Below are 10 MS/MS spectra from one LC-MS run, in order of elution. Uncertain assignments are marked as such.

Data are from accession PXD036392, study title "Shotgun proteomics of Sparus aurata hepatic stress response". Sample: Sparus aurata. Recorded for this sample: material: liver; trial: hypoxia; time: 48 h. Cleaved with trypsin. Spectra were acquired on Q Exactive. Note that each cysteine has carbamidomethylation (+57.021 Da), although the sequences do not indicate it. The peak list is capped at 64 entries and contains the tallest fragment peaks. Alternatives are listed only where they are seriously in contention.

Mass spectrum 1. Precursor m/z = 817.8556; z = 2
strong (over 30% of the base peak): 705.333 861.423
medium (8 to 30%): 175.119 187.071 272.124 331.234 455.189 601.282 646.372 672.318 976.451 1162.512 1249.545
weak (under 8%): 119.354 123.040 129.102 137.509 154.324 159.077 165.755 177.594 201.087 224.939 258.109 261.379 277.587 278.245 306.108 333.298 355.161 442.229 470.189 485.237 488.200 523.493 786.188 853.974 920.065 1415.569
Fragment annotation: y1+ +R = 175.119; y7+ = 705.333; y9+ +GV = 861.423; y10+ +N(deam) = 976.451; y12+ +GE = 1162.512; y13+ +S = 1249.545; b2+ +GE = 187.071; b3+ +A = 258.109; b6-H2O+ = 455.189; a2+ = 159.077; int EA = 201.087; int N(deam)GV = 272.124
Candidate sequences:
1. GEAGASGEN(deam)GVP(ox)GTMGAR - 75%
2. GEAGASGEN(deam)GVPGTM(ox)GAR - 15%
The peaks do not settle the modification site.

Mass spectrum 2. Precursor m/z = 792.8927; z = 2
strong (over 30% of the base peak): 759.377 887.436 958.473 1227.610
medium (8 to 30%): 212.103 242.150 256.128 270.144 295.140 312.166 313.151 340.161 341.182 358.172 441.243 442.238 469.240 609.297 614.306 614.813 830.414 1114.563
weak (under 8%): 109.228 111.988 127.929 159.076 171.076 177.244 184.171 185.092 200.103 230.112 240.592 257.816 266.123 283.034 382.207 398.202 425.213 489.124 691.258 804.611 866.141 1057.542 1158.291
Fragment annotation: y4+ = 442.238; y7+ +P(ox)GF = 759.377; y8+ +A = 830.414; y9+ +G = 887.436; y10+ +A = 958.473; y11+ +V = 1057.542; y12+ +G = 1114.563; y13+ +P(ox) = 1227.610; y13++ = 614.306; b3+ +GAA = 200.103; b5+ +GT = 358.172; y3-NH3+ = 312.166; y4-NH3+ = 425.213; b5-H2O+ = 340.161; b8-H2O+ = 609.297; int GT = 159.076; int P(ox)G = 171.076; int AP(ox) = 185.092; int AGT-H2O = 212.103; int AGT = 230.112; int P(ox)GV = 270.144; int AGAP(ox) = 313.151; int P(ox)GVA = 341.182; int P(ox)GVAG = 398.202; int P(ox)GVAGA = 469.240; y13++ iso1 = 614.813
Candidate sequences:
1. GAAGTP(ox)GVAGAP(ox)GFP(ox)GPR - 70%
2. anything else - 30%

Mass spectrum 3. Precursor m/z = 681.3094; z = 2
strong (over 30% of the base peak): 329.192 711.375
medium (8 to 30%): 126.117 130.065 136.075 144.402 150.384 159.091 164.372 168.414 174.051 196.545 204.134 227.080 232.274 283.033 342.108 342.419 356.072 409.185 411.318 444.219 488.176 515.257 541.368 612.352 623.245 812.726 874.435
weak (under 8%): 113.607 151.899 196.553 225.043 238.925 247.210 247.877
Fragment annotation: y3+ +GPR = 329.192; y4+ +N(deam) = 444.219; y5+ +A = 515.257; y7+ +PV = 711.375; y8+ +Y = 874.435; b4+ = 488.176; Imm-Y = 136.075; Imm-W = 159.091
Candidate sequences:
1. WGDEYPVAN(deam)GPR - 90%
PTMs: deamidation on N9
Error: -0.4 ppm
Share of listed intensity explained: 49%

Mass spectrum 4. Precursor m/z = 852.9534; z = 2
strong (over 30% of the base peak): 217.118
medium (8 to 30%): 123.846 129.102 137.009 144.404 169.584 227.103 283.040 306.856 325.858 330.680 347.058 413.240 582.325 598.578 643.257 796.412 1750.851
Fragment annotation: y2+ +PT = 217.118; y4+ +PV = 413.240; y8+ = 796.412; b6+ = 582.325; int PE = 227.103
Candidate sequences:
1. GAKPEVPVMPQGTPVPT - 90%
PTMs: none
Error: +0.4 ppm
Share of listed intensity explained: 54%

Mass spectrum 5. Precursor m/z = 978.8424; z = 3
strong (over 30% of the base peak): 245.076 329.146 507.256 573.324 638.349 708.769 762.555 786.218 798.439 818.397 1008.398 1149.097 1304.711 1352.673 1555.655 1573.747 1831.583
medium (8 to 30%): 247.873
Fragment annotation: y5+ = 573.324; y7+ +PQ = 798.439; y12+ = 1304.711; y22++ = 1149.097; b4+ = 329.146; b7+ +PVI = 638.349; b6-H2O+ = 507.256
Candidate sequences:
1. PSGSPVIFAGGQAYAVQGQHAIPQPDLTK - 60%
2. anything else - 40%

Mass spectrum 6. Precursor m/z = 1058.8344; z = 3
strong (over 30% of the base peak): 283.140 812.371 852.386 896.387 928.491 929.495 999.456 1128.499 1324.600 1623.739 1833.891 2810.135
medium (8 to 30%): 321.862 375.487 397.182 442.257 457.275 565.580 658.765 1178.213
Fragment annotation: y8+ = 852.386; y9+ +F = 999.456; y10+ +E = 1128.499; y15+ = 1623.739; y15++ = 812.371; b8+ = 896.387; b12+ = 1324.600; int PNA = 283.140; int PNAN = 397.182
Candidate sequences:
1. YAFSANNQPTMVP(ox)IPNANVEFGTATEMSR via the M+1 peak - 25%
2. YAFSANNQPTM(ox)VPIPNANVEFGTATEMSR via the M+1 peak - 25%
3. YAFSANNQP(ox)TMVPIPNANVEFGTATEMSR via the M+1 peak - 10%
4. anything else - 40%
The peaks do not settle the modification site.

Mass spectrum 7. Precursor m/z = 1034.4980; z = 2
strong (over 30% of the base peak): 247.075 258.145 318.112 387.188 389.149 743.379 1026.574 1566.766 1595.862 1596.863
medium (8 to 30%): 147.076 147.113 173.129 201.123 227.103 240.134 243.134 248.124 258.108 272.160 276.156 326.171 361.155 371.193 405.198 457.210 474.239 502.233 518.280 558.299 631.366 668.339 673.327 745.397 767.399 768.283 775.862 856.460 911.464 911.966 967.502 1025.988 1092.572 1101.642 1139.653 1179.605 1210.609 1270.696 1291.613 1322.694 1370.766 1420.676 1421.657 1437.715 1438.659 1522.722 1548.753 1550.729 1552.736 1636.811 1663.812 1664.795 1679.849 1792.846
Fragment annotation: no assignments
Candidate sequences: unidentified

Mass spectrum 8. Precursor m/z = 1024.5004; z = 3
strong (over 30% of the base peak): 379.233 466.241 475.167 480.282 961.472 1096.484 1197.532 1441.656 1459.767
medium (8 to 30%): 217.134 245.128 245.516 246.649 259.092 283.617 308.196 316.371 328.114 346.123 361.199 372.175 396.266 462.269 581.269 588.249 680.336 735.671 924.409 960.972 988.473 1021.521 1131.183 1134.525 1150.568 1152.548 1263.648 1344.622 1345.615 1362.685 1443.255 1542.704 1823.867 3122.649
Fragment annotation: y3+ +YQR = 466.241; y4+ +D = 581.269; y5+ +V = 680.336; y7+ +ED = 924.409; y9+ +AT = 1096.484; y10+ +T = 1197.532; y11+ +F = 1344.622; y12+ +P = 1441.656; y13+ +T = 1542.704; y16+ +PIA = 1823.867; y17++ +P = 960.972; b11+ = 988.473; int PPI = 308.196; int TED-H2O = 328.114; int TED = 346.123; int PPIA = 379.233; int PPIAT = 480.282; y17++ iso1 = 961.472
Candidate sequences:
1. TAAAGMDLSGIYPPIATPFTATEDVDYQR - 90%
PTMs: none
Error: +6.5 ppm
Share of listed intensity explained: 51%

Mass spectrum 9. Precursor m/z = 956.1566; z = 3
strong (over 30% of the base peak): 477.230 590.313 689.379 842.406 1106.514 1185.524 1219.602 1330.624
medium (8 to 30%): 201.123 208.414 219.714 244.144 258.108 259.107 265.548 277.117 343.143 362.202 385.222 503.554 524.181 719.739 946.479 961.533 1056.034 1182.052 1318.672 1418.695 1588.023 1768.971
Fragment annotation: y4+ = 362.202; y5+ +D = 477.230; y6+ +L = 590.313; y7+ +V = 689.379; y9+ +QE = 946.479; y10+ +C = 1106.514; y11+ +L = 1219.602; y13+ +AQ = 1418.695; b9+ = 961.533; y2-NH3+ = 201.123; y12-NH3+ = 1330.624; int QE = 258.108
Candidate sequences:
1. KFTITAADLTADSLAQLCQEVLDGSAK - 90%
PTMs: only the fixed ones
Error: +1.7 ppm
Share of listed intensity explained: 49%

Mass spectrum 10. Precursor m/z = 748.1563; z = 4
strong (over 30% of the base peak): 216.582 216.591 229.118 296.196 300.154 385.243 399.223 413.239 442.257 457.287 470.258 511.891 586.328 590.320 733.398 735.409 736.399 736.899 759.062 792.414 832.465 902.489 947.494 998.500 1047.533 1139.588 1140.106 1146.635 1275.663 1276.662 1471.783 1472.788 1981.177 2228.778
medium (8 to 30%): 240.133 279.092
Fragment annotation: y4+ = 457.287; y5+ +E = 586.328; y6+ +F = 733.398; y7+ +V = 832.465; y8+ +D = 947.494; y12+ = 1275.663; y14+ +PV = 1471.783; y14++ = 736.399; y19++ = 1047.533; y21++ +AI = 1139.588; b4+ = 385.243; b11+ = 1146.635; b3-H2O+ = 296.196; int LAD = 300.154; int ADLV = 399.223; int LADL = 413.239; y14++ iso1 = 736.899; y14+ iso1 = 1472.788
Candidate sequences:
1. ISLADLVAIVEIMQPVGTGLDVFEGRPK, carrying a sodium ion in place of a proton (+21.982 Da) at an undetermined site - 40%
2. anything else - 60%